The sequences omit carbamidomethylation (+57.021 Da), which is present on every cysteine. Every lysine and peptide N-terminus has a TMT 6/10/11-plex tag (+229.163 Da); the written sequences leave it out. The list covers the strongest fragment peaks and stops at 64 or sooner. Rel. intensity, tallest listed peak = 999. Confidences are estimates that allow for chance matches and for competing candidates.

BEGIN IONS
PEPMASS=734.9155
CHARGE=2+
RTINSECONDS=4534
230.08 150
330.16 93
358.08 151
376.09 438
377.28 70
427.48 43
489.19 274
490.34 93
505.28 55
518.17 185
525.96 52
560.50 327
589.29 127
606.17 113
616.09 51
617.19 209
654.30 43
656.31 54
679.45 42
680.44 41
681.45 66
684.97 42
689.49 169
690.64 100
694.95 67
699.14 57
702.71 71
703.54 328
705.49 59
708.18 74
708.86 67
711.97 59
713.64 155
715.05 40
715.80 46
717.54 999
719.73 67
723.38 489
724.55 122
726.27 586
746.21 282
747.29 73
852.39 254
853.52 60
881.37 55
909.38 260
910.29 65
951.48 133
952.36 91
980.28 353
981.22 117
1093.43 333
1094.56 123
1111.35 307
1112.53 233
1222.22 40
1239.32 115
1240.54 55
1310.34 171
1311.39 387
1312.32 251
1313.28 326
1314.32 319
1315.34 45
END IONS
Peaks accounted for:
376.09,y1 +K
489.19,y2 +L
723.38,y4 +YA
852.39,y5 +E
951.48,y6 +V
1111.35,y7 +C
358.08,b1 +Q
518.17,b2 +C
617.19,b3 +V
746.21,b4 +E
909.38,b5 +Y
980.28,b6 +A
1093.43,b7 +L
330.16,a1
589.29,a3
881.37,a5
726.27,p-H2O(2+)
377.28,y1+i
490.34,y2+i
724.55,y4+i
747.29,b4+i
853.52,y5+i
910.29,b5+i
952.36,y6+i
981.22,b6+i
1094.56,b7+i
1112.53,y7+i
Peptide candidates:
* QCVEYALK, 0.99
PTMs: only the fixed ones
Molecular formula: C60[13C]8H111N13[15N]2O18S
Theoretical neutral mass: 1467.8161 Da
Matched intensity: 52%
Backbone bonds with an ion: 7 of 7
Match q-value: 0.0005
Residues the ladder does not order: none

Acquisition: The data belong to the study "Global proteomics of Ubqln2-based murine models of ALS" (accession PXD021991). The study covers Homo sapiens and Mus musculus. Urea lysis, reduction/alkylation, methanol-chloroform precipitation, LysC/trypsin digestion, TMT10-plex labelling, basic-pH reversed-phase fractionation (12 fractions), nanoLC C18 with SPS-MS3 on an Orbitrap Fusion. Experimental condition: material: hippocampus; tmt channels: Ubqln2 knockout and wild type littermates mixed; method: TMT10-plex SPS-MS3, Orbitrap Fusion; fraction: 7. The proteins were cleaved with trypsin. MS/MS fragmentation: CID. Fragment m/z values are accurate only to about 0.5.